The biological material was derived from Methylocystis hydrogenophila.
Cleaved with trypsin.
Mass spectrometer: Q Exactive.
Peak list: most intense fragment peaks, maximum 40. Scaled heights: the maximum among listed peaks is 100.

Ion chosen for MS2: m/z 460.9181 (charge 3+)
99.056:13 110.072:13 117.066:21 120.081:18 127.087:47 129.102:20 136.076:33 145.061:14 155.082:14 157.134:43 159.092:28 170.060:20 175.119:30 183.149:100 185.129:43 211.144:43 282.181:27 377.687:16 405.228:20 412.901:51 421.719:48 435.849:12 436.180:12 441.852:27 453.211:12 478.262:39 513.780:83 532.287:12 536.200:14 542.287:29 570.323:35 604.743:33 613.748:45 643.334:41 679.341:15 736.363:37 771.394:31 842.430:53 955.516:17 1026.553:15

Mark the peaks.
175.119	y1
405.228	y3
542.287	y4
643.334	y5
771.394	y6
842.430	y7
421.719	y7 2+
955.516	y8
478.262	y8 2+
1026.553	y9
513.780	y9 2+
570.323	y10 2+
412.901	y11 3+
145.061	b2
377.687	y6-NH3 2+
117.066	a2
157.134	LA-CO internal
183.149	PL-CO internal
185.129	LA internal
211.144	PL internal
282.181	PLA internal
110.072	H immonium

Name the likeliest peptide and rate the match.
GSPLALAQTHMVR, 0.99